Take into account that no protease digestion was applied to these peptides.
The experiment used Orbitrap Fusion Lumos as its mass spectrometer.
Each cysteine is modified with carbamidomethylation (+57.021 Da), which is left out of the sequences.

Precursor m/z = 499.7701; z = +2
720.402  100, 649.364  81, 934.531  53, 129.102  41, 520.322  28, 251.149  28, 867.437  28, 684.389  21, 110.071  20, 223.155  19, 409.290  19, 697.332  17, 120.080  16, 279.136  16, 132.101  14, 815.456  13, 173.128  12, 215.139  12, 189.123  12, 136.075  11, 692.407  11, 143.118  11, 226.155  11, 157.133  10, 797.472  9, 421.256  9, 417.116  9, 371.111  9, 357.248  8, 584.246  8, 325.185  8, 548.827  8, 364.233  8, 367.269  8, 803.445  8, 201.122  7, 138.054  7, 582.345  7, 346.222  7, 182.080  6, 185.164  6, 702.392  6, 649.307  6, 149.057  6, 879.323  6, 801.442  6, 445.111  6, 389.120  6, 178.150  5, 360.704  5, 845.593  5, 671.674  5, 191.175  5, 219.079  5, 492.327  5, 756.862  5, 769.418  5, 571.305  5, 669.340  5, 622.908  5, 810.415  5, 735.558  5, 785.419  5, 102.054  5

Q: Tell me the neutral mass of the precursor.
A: 997.526 Da, where the mass equals 2 times (m/z − 1.00728).

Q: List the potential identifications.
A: HLLGVEAM[Oxidation]L
Confidence: firm, 99%
Runners-up: none

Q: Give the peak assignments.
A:
m/z 132.101: y1
m/z 279.136: y2
m/z 251.149: b2
m/z 364.233: b3
m/z 421.256: b4
m/z 520.322: b5
m/z 649.364: b6
m/z 325.185: b6(2+)
m/z 720.402: b7
m/z 360.704: b7(2+)
m/z 867.437: b8
m/z 215.139: y2-64
m/z 571.305: y6-64
m/z 684.389: y7-64
m/z 797.472: y8-64
m/z 346.222: b3-18
m/z 702.392: b7-18
m/z 223.155: a2
m/z 492.327: a5
m/z 692.407: a7
m/z 219.079: internal AM[Oxidation]
m/z 102.054: immonium E
m/z 110.071: immonium H